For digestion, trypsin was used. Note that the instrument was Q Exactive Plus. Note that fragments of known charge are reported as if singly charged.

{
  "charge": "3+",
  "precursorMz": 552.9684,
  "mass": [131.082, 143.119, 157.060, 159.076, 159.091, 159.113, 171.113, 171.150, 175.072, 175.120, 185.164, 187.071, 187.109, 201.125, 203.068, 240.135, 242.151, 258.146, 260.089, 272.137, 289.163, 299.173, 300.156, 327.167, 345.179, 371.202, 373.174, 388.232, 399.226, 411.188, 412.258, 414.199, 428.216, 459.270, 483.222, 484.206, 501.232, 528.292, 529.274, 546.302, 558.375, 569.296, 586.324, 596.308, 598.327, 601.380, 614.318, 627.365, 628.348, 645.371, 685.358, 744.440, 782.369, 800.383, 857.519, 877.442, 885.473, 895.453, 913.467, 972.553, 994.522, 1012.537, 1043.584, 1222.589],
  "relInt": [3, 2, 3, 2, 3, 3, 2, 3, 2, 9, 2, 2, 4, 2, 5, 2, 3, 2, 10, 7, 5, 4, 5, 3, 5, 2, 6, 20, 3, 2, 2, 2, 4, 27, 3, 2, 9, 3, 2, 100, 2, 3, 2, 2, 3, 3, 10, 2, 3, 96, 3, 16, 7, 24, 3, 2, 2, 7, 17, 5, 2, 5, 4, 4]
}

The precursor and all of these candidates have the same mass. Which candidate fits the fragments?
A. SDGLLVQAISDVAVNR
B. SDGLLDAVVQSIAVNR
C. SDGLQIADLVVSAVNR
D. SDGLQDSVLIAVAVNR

C; SDGLQIADLVVSAVNR. Match counts for b and y ions: 8 for A, 8 for B, 19 for C and 8 for D.

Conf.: 99%
Interpreted peaks:
131.08 int(SA-CO)
143.12 int(GL-CO)
159.08 int(SA)
159.11 int(VS-CO)
171.11 int(GL)
175.07 a2
175.12 y1
187.07 int(AD)
187.11 int(VS)
203.07 b2
240.14 int(VSA-H2O)
242.15 int(LQ)
258.15 int(VSA)
260.09 b3
272.14 y2-NH3
289.16 y2
299.17 int(GLQ)
300.16 int(IAD)
345.18 a4
371.20 y3-NH3
373.17 b4
388.23 y3
399.23 int(ADLV)
412.26 int(GLQI)
414.20 int(DGLQ)
428.22 int(QIAD)
459.27 y4
483.22 b5-H2O
484.21 b5-NH3
501.23 b5
528.29 y5-H2O
529.27 y5-NH3
546.30 y5
586.32 a6
596.31 b6-H2O
614.32 b6
627.37 y6-H2O
628.35 y6-NH3
645.37 y6
685.36 b7
744.44 y7
782.37 b8-H2O
800.38 b8
857.52 y8
885.47 a9
895.45 b9-H2O
913.47 b9
972.55 y9
994.52 b10-H2O
1012.54 b10
1043.58 y10